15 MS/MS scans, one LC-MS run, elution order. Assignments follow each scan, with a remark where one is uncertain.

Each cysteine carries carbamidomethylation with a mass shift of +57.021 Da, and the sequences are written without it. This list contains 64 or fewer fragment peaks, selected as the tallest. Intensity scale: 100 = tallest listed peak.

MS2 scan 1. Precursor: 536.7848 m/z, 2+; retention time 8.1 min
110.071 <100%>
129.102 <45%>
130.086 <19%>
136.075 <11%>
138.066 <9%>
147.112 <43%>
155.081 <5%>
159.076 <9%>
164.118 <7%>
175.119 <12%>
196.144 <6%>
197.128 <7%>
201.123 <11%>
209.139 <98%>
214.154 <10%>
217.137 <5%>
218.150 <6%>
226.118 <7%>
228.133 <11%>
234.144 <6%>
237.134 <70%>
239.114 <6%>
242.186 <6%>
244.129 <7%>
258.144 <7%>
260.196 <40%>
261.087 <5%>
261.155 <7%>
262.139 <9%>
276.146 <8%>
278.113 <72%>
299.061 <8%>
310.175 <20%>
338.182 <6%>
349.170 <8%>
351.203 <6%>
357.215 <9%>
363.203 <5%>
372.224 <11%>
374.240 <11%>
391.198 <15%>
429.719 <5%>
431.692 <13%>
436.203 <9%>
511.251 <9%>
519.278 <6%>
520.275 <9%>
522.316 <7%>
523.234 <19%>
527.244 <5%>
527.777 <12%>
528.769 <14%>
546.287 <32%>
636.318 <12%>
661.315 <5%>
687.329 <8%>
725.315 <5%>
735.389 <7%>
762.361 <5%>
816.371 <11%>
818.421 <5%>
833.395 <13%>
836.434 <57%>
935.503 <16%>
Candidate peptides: {"HVTVISSSDK": 0.99}
Precursor mass error: -0.9 ppm; Matched intensity: 53%; Cleavages seen: 9 of 9; Order taken from the database: none
Annotated peaks:
147.112  y1
262.139  y2
349.170  y3
436.203  y4
523.234  y5
636.318  y6
735.389  y7
836.434  y8
935.503  y9
237.134  b2
338.182  b3
129.102  y1-18
130.086  y1-17
244.129  y2-18
818.421  y8-18
209.139  a2
527.777  p-18^2
201.123  int VT
110.071  imm(H)

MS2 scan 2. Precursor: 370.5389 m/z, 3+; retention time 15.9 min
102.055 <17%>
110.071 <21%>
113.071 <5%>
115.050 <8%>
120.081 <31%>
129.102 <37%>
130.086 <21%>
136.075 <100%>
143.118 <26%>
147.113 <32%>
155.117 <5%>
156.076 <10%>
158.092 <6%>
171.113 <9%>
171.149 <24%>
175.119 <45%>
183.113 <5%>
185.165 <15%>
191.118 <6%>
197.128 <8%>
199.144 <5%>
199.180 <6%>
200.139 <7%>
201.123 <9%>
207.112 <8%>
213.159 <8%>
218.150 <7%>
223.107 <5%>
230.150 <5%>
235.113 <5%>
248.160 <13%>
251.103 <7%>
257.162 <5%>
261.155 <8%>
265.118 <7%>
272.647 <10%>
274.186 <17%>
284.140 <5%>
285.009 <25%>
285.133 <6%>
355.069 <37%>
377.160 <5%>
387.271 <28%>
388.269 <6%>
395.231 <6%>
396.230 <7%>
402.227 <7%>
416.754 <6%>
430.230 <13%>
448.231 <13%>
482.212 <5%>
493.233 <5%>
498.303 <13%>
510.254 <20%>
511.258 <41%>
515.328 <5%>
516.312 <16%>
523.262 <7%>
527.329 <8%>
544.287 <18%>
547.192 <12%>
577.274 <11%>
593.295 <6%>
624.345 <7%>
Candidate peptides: {"KTEAYELVR at M+1": 0.99}
Matched intensity: 30%; Cleavages seen: 6 of 8; Order taken from the database: K1-T2, E3-A4
Annotated peaks:
175.119  y1
274.186  y2
387.271  y3
516.312  y4
230.150  b2
430.230  b4
593.295  b5
158.092  y1-17
257.162  y2-17
498.303  y4-18
102.055  imm(E)
136.075  imm(Y)

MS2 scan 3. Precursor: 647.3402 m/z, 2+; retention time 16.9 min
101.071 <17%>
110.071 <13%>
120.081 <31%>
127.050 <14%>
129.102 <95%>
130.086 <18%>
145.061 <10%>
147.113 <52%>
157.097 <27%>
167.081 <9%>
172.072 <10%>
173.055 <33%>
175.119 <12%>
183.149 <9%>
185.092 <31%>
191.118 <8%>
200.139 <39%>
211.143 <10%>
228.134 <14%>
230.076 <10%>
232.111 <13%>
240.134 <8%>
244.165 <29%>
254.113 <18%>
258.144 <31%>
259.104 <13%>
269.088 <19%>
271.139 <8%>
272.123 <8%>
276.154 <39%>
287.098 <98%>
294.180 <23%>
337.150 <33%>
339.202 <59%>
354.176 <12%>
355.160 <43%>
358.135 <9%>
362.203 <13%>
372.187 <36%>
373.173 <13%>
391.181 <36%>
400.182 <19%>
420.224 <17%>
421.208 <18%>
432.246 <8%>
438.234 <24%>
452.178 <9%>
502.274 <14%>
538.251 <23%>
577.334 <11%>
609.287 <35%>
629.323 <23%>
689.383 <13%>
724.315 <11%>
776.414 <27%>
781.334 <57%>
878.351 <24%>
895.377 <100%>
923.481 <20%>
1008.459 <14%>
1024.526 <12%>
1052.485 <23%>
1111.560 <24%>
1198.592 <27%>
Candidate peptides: {"KLSEEDQAVFK": 0.55, "IGDSRKVFDEK": 0.15}
The evidence is split between these peptides.
Annotated peaks (first sequence):
147.113  y1
294.180  y2
1052.485  y9
129.102  y1-18
130.086  y1-17
101.071  imm(Q)
120.081  imm(F)

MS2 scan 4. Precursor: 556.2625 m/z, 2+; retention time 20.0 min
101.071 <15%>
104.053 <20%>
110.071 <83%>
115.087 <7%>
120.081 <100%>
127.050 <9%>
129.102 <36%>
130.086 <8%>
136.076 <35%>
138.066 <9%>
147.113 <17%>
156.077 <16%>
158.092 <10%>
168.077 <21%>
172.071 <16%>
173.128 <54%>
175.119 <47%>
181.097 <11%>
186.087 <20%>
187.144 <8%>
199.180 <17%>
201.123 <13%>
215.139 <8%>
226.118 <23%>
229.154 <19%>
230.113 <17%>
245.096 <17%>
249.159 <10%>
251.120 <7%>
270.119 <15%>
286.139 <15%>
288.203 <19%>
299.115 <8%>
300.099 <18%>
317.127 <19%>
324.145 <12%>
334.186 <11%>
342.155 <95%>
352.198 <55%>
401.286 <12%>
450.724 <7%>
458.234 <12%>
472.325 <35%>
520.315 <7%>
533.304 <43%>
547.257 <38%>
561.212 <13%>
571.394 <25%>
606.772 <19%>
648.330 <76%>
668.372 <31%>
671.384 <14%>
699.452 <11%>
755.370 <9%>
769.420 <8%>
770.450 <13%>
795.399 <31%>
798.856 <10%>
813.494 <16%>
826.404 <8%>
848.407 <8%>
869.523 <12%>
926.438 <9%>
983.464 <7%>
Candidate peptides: {"QGMFN[Deamidated]GTTVR": 0.99}
Precursor mass error: -2.1 ppm; Matched intensity: 35%; Cleavages seen: 6 of 9; Order taken from the database: G6-V9
Annotated peaks:
175.119  y1
533.304  y5
648.330  y6
795.399  y7
926.438  y8
983.464  y9
186.087  b2
317.127  b3
168.077  b2-18
299.115  b3-18
300.099  b3-17
561.212  b5-18
101.071  a1
158.092  a2
547.257  p-18^2
104.053  imm(M)
120.081  imm(F)

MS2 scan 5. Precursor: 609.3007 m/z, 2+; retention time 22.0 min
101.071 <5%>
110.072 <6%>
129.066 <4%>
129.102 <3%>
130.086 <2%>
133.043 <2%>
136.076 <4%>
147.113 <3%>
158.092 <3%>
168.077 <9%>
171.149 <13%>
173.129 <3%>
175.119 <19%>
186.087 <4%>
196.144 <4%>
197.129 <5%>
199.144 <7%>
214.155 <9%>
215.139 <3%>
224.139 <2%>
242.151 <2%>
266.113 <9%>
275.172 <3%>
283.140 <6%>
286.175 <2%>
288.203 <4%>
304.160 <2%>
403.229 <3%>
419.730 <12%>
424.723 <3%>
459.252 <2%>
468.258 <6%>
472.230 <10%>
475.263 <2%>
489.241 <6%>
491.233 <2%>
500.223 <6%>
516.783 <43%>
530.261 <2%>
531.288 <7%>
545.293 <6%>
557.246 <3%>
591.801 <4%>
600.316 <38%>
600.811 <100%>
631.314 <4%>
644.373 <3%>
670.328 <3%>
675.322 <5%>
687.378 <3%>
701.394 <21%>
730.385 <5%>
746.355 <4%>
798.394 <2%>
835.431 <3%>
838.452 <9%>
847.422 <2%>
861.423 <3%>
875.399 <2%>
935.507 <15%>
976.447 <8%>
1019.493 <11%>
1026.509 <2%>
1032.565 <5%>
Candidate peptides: {"QITEAWGAADR": 0.90}
Precursor mass error: +2.6 ppm; Matched intensity: 13%; Cleavages seen: 6 of 10; Order taken from the database: Q1-I2, G7-D10
Annotated peaks:
175.119  y1
489.241  y5
675.322  y6
746.355  y7
875.399  y8
976.447  y9
242.151  b2
158.092  y1-17
224.139  b2-18
101.071  a1
214.155  a2

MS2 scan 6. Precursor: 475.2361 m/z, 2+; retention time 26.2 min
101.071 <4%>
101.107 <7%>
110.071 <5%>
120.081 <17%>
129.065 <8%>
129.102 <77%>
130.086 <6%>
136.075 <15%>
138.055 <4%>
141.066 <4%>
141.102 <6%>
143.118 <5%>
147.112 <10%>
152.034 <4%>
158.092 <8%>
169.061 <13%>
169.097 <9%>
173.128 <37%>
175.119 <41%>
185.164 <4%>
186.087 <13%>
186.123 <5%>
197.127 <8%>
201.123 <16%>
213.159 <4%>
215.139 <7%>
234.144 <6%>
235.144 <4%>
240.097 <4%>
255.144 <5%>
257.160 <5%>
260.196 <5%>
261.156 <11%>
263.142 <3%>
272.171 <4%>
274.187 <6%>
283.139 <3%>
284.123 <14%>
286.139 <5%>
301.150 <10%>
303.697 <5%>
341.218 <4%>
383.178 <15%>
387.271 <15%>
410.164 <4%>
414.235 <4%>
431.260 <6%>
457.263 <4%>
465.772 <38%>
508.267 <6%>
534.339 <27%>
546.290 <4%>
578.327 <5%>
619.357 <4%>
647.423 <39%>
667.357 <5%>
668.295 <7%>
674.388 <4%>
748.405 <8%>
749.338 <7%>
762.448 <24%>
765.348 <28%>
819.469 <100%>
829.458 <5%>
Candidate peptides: {"SLVDWDSK": 0.25}
Annotated peaks:
147.112  y1
234.144  y2
749.338  y6
201.123  b2
129.102  y1-18
130.086  y1-17
173.128  a2
101.107  imm(K)

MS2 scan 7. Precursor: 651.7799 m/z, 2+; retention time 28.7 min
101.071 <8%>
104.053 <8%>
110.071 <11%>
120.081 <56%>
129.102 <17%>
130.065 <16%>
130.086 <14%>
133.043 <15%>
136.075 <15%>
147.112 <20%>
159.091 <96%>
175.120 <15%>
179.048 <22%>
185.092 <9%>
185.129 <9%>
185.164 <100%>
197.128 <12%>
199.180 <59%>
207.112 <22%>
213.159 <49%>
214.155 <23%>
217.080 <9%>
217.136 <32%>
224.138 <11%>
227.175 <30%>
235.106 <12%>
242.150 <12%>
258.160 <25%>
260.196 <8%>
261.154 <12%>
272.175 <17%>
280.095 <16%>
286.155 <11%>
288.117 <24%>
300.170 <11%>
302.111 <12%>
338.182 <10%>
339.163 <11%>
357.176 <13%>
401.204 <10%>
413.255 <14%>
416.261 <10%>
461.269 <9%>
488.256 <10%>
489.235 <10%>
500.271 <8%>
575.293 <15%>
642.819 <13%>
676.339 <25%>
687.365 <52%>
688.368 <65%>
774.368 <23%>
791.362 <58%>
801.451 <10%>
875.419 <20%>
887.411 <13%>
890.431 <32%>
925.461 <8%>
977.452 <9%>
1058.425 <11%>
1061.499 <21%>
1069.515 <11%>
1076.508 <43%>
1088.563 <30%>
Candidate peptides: {"MLCCYADELK": 0.70}
Annotated peaks:
147.112  y1
260.196  y2
575.293  y5
1058.425  y8
129.102  y1-18
130.086  y1-17
217.136  a2
104.053  imm(M)
133.043  imm(C(cam))
136.075  imm(Y)

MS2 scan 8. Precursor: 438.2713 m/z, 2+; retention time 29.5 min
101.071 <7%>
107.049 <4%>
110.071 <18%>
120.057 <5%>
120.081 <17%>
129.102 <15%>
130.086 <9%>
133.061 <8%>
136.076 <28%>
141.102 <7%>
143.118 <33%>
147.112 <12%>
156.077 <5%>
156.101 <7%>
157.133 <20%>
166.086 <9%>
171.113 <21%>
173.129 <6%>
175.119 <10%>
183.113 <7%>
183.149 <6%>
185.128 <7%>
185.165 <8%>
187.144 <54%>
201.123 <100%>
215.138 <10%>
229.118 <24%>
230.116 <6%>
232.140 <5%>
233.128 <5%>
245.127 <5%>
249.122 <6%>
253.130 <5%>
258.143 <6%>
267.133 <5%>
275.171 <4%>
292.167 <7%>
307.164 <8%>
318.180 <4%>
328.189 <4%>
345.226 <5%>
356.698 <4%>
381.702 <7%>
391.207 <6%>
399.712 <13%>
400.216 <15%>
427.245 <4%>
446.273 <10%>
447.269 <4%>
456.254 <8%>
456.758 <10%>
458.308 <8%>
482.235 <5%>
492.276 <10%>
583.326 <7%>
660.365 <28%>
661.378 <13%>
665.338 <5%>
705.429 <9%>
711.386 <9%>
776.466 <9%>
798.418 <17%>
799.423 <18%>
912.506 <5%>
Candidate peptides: {"VAGFLLQK": 0.55}
Annotated peaks:
147.112  y1
275.171  y2
705.429  y6
776.466  y7
171.113  b2
129.102  y1-18
130.086  y1-17
258.143  y2-17
143.118  a2
101.071  imm(Q)
120.081  imm(F)

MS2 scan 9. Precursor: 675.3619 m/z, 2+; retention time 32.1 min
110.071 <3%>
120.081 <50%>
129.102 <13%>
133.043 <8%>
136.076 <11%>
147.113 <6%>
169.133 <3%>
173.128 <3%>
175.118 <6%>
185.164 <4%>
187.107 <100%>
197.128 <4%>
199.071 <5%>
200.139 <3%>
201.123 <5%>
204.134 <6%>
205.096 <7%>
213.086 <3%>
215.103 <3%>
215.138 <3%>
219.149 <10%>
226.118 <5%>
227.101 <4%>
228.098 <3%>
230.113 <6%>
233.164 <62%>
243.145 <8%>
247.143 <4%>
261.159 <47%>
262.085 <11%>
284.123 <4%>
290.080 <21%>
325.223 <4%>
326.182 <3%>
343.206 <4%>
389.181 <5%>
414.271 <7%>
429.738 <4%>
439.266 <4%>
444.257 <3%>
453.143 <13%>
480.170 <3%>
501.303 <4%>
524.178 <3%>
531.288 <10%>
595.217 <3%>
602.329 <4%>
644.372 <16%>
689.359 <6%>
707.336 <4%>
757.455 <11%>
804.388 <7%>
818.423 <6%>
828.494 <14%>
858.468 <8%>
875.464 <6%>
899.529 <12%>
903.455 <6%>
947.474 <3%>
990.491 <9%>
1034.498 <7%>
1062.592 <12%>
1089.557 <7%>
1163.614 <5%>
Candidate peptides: {"FLVDSYNKPVPA": 0.40}
Annotated peaks:
187.107  y2
875.464  y8
990.491  y9
1089.557  y10
261.159  b2
1163.614  b10
243.145  b2-18
707.336  b6-18
233.164  a2
169.133  int PV-28
197.128  int PV
215.103  int VD
325.223  int KPV
439.266  int NKPV
480.170  int DSYN
120.081  imm(F)
136.076  imm(Y)

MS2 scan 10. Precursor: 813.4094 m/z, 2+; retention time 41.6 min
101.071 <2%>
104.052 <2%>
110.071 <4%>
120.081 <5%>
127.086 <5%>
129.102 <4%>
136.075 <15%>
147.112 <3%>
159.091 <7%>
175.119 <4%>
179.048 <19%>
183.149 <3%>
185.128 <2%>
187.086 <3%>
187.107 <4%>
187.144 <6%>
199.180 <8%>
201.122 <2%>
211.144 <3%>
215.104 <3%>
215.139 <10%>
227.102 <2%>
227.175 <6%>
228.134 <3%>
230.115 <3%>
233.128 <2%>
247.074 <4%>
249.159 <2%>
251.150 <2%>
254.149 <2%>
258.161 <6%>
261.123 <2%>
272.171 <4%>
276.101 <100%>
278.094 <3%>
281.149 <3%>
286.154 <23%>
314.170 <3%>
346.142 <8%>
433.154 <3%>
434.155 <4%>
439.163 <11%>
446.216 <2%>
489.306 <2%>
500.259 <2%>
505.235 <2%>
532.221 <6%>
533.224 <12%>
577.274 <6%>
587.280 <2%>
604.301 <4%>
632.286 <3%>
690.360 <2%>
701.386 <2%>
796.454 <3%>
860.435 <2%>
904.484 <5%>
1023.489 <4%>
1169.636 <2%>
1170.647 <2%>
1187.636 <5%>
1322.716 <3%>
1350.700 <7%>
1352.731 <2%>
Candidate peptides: {"TILPLGHGDPSVYPC": 0.45}
Annotated peaks:
179.048  y1
276.101  y2
439.163  y3
215.139  b2
904.484  b9
1187.636  b12
1350.700  b13
1169.636  b12-18
187.144  a2
183.149  int LP-28
187.107  int SV
199.180  int IL-28
211.144  int LP
227.175  int IL
233.128  int YP-28
261.123  int YP
577.274  int PLGHGD
110.071  imm(H)
136.075  imm(Y)
1170.647  b12-18 isotope

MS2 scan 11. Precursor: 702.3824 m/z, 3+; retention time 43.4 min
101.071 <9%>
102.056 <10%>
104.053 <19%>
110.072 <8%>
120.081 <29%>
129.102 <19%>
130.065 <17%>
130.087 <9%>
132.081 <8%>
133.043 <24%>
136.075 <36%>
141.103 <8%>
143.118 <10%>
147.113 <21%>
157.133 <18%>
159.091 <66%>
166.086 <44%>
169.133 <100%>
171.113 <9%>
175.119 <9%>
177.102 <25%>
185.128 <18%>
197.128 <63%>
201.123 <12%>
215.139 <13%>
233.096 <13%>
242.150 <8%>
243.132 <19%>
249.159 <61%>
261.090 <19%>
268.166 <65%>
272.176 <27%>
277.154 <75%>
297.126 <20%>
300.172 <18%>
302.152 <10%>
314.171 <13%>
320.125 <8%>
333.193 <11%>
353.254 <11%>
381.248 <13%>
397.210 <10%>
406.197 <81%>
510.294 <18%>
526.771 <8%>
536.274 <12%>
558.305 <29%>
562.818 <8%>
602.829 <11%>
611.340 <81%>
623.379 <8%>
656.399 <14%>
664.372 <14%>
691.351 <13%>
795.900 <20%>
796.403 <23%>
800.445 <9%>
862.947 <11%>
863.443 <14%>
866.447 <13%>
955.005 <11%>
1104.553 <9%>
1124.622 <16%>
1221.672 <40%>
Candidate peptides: {"PVAIELTCPPNINKPQWK": 0.99}
Precursor mass error: +5.4 ppm; Matched intensity: 55%; Cleavages seen: 12 of 17; Order taken from the database: P1-V2, P10-I12, N13-K14, P15-Q16
Annotated peaks:
147.113  y1
333.193  y2
558.305  y4
800.445  y6
1124.622  y9
562.818  y9^2
1221.672  y10
611.340  y10^2
691.351  y11^2
862.947  y14^2
955.005  y16^2
197.128  b2
268.166  b3
381.248  b4
510.294  b5
623.379  b6
129.102  y1-18
130.087  y1-17
602.829  y10-17^2
866.447  b8-18
169.133  a2
353.254  a4
143.118  int VA-28
157.133  int AI-28
171.113  int VA
185.128  int AI
215.139  int LT
243.132  int IE
314.171  int AIE
101.071  imm(Q)
102.056  imm(E)
133.043  imm(C(cam))
159.091  imm(W)
863.443  y14^2 isotope

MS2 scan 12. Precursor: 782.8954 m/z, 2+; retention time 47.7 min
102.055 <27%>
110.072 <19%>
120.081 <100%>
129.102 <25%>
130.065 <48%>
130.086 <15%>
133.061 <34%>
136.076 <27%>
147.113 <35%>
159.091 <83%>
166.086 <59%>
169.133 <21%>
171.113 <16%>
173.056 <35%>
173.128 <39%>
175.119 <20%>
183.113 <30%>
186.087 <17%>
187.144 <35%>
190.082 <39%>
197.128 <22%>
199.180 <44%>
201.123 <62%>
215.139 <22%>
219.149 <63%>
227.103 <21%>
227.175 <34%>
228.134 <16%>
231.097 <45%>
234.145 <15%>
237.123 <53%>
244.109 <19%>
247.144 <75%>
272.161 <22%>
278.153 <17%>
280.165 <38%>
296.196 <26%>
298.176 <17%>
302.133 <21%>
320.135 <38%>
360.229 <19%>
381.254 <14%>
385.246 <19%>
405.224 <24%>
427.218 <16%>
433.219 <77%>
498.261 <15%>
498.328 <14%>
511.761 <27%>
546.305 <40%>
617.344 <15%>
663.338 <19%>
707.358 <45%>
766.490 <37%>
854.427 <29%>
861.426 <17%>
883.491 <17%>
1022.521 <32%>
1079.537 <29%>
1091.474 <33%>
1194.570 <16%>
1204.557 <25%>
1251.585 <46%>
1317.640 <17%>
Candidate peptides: {"VTIGN[Deamidated]GPAFGCVLMK": 0.99}
Precursor mass error: -1.7 ppm; Matched intensity: 29%; Cleavages seen: 9 of 14; Order taken from the database: V1-T2, P7-A8, G10-L13
Annotated peaks:
147.113  y1
278.153  y2
707.358  y6
854.427  y7
1022.521  y9
511.761  y9^2
1079.537  y10
1194.570  y11
1251.585  y12
201.123  b2
129.102  y1-18
130.086  y1-17
183.113  b2-18
296.196  b3-18
173.128  a2
272.161  int TIG
120.081  imm(F)

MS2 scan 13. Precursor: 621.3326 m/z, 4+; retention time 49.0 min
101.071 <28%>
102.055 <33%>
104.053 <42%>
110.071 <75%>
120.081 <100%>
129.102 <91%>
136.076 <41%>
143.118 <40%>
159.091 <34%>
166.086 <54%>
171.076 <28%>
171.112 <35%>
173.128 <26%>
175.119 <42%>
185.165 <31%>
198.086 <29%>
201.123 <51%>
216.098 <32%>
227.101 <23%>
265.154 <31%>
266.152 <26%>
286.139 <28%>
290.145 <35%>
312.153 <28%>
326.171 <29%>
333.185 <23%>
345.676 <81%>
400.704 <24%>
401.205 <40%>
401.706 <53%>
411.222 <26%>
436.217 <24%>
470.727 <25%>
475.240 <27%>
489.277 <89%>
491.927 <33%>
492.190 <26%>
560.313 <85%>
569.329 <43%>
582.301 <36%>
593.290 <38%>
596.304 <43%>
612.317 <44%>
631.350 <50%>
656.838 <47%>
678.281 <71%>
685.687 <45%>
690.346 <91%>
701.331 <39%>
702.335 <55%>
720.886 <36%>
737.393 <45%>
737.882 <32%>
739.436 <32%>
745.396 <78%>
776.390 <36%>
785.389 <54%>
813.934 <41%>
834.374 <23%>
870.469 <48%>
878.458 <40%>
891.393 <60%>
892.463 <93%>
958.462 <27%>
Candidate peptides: {"QSIVADIESVKPSHVFNAAGVTGR": 0.99}
Precursor mass error: +1.5 ppm; Matched intensity: 42%; Cleavages seen: 13 of 23; Order taken from the database: Q1-S2, I3-V4, A5-I7, S9-V10, P12-V15, G20-V21, T22-G23
Annotated peaks:
175.119  y1
333.185  y3
489.277  y5
560.313  y6
631.350  y7
745.396  y8
892.463  y9
656.838  y13^2
720.886  y14^2
813.934  y16^2
878.458  y17^2
685.687  y20^3
216.098  b2
198.086  b2-18
312.153  b3-17
411.222  b4-17
596.304  b6-18
737.393  b14-18^2
737.882  b14-17^2
101.071  a1
286.139  int VAD
102.055  imm(E)
110.071  imm(H)
120.081  imm(F)

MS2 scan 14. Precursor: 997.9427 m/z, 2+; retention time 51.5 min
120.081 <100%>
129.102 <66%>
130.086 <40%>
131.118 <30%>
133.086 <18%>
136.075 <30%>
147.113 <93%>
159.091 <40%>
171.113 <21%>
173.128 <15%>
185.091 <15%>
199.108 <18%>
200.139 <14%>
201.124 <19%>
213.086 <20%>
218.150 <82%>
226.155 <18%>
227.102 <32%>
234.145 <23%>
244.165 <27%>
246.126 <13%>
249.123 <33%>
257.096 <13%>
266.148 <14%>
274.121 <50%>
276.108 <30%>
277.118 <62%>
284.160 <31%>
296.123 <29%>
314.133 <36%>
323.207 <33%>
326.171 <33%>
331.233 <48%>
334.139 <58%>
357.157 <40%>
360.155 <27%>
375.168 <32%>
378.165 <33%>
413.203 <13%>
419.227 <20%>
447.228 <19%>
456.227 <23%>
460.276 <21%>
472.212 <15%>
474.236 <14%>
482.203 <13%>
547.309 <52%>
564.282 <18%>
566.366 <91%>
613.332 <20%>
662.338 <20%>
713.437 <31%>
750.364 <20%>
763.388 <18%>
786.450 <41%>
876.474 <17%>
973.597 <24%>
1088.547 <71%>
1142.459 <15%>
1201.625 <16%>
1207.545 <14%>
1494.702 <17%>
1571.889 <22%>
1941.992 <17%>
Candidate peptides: {"DPTWSSINDEVWCAVSK at M+1": 0.85, "DPTWSSIN[Deamidated]DEVWCAVSK": 0.05}
Either deamidation, or the instrument picked a heavier isotope.
Matched intensity: 22%; Cleavages seen: 8 of 16; Order taken from the database: D1-P2, S5-I7, N8-V11, C13-V15
Annotated peaks (first sequence):
147.113  y1
234.145  y2
564.282  y5
750.364  y6
1207.545  y10
1494.702  y13
213.086  b2
314.133  b3
129.102  y1-18
130.086  y1-17
296.123  b3-18
482.203  b4-18
185.091  a2
159.091  imm(W)

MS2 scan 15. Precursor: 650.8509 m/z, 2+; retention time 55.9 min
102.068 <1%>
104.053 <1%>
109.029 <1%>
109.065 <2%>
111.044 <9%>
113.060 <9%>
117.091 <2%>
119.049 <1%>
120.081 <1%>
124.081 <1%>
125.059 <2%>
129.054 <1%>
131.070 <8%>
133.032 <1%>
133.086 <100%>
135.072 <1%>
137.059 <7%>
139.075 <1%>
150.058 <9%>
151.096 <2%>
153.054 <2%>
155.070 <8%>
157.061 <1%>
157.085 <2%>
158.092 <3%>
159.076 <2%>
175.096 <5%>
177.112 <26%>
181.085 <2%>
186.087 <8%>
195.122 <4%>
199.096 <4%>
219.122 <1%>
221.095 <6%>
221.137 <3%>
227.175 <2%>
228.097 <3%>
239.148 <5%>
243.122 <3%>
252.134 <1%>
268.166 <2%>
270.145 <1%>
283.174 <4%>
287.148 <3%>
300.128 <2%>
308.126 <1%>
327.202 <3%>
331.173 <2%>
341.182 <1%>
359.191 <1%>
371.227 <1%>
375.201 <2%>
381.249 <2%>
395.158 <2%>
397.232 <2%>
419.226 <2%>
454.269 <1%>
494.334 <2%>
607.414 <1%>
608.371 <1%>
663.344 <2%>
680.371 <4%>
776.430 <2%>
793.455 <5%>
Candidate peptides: {"NANPVALLLSSAM": 0.99}
Precursor mass error: +1.2 ppm; Matched intensity: 15%; Cleavages seen: 8 of 12; Order taken from the database: N1-A2, P4-L7
Annotated peaks:
150.058  y1
221.095  y2
308.126  y3
395.158  y4
186.087  b2
300.128  b3
680.371  b7
793.455  b8
663.344  b7-17
776.430  b8-17
158.092  a2
104.053  imm(M)

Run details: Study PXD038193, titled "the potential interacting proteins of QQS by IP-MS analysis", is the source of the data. Derived from Arabidopsis thaliana. Recorded for this sample: material: anthers; time: flower stage 12-15; genotype: QQS overexpression (35S:QQS-Flag); extract: anti-FLAG immunoprecipitation. The proteins had been digested by trypsin. The spectra come from LTQ, and fragmentation was by HCD.